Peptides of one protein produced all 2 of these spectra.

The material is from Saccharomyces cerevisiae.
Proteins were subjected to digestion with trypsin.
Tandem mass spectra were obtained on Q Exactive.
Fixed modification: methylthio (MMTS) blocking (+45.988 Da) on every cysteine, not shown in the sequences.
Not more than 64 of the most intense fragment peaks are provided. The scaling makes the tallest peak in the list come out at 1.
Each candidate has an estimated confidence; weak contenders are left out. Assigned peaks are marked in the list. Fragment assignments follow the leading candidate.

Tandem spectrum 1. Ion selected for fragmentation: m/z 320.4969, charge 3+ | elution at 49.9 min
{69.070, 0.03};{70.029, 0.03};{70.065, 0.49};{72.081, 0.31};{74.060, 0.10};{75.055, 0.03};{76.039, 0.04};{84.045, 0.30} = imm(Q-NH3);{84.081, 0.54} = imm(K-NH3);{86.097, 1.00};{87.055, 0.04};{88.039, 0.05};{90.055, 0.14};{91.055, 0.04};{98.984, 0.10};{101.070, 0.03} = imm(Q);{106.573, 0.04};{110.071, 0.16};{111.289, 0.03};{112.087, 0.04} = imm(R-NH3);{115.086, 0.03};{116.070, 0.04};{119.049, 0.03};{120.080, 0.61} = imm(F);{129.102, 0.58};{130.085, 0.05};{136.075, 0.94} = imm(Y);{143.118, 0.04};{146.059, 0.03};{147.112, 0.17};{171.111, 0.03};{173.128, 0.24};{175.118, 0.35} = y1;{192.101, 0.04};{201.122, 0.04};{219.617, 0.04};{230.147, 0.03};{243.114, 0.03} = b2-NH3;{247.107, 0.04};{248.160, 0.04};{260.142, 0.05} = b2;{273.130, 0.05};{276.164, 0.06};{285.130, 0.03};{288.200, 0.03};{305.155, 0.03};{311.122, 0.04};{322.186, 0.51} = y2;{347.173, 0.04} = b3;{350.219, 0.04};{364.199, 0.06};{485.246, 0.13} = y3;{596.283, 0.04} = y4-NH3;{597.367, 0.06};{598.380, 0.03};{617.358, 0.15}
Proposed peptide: KMSQYFR
Assignment confidence: secure, 98%

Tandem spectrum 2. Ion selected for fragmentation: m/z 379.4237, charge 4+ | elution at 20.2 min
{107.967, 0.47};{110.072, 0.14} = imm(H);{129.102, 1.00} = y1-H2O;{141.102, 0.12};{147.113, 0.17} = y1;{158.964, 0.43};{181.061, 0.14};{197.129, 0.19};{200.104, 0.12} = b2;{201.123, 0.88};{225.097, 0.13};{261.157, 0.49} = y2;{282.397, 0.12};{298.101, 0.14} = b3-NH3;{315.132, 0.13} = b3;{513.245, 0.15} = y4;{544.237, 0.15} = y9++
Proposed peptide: AQDLSDDEKHDNK
Assignment confidence: secure, 99%

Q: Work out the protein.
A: RNA cytidine acetyltransferase (KRE33, P53914).

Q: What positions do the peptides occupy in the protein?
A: AQDLSDDEKHDNK (811-823), KMSQYFR (919-925).

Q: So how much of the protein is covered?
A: They cover 2% of the protein, 20 of its 1056 residues.